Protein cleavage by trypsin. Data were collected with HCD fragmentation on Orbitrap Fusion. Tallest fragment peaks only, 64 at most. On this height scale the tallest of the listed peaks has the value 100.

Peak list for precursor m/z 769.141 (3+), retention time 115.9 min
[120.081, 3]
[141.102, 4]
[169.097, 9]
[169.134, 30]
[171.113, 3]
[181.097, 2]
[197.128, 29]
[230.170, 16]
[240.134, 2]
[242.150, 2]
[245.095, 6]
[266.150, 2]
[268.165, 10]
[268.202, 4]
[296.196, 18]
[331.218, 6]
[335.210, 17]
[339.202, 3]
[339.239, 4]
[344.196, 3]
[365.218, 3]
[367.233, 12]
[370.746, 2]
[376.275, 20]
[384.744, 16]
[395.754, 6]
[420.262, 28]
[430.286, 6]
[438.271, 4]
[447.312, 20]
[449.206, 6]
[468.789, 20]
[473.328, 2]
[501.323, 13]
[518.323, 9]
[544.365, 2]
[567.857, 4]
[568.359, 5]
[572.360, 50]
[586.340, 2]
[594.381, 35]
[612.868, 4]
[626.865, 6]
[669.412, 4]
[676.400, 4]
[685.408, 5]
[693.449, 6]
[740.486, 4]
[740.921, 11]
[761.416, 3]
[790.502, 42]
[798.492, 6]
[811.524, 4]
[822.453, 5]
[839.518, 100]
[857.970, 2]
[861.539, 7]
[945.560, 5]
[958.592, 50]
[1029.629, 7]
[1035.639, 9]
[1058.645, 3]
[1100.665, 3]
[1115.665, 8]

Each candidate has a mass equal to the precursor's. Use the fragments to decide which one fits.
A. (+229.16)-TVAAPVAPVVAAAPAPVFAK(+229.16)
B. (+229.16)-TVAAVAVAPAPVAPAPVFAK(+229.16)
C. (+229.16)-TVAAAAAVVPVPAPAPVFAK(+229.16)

A = (+229.16)-TVAAPVAPVVAAAPAPVFAK(+229.16).

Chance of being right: 99%
Ion assignments:
120.081 Imm-F
141.102 int. AP-CO
169.097 int. AP
169.134 int. PV-CO
171.113 int. VA
197.128 int. PV
230.170 tag ion
240.134 int. AAP
242.150 int. VAA
266.150 int. PAP
268.165 int. APV
296.196 int. PVV
331.218 b1
339.202 int. VAAP
344.196 int. PVF
365.218 int. PVAP
367.233 int. VAPV
376.275 y1
395.754 y5^2+
430.286 b2
438.271 int. PVVAA
447.312 y2
473.328 a3
501.323 b3
544.365 a4
572.360 b4
594.381 y3
669.412 b5
693.449 y4
790.502 y5
811.524 a7
839.518 b7
861.539 y6
958.592 y7
1029.629 y8
1035.639 b9
1100.665 y9